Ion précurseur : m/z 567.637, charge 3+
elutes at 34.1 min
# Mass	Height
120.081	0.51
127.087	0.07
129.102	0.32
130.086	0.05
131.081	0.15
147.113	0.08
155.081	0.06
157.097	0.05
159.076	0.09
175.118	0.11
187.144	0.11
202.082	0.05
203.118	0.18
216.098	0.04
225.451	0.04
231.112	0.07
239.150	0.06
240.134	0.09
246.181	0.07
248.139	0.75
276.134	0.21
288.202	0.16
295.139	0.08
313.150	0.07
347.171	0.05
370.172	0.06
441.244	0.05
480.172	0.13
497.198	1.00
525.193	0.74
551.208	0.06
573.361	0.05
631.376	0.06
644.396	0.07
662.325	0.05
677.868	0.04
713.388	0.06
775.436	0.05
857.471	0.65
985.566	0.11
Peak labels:
immonium F: 120.081
int GP-CO: 127.087
int GP: 155.081
y1: 175.118
int SQ: 216.098
a2: 248.139
b2: 276.134
y2: 288.202
int PSQ-H2O: 295.139
int PSQ: 313.150
b3: 347.171
int GPSQ: 370.172
int PSQK: 441.244
y5: 631.376
y12²⁺: 677.868
y13²⁺: 713.388
y7: 857.471
y8: 985.566
Potential peptides:
- [+57.0215]-AFAGPSQKPETIELR | 0.65
Neutral mass: 1699.889 Da

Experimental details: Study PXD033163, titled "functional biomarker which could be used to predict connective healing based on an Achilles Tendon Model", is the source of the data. Biological source: Homo sapiens. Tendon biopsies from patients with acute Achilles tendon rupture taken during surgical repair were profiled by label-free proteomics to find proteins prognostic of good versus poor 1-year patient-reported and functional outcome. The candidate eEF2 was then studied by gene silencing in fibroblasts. Sample details: material: Achilles tendon biopsy; clinical group: acute Achilles tendon rupture; method: C18 nanoLC, Q Exactive HF, data-dependent HCD. Digestion protease: trypsin. Frag. method: HCD.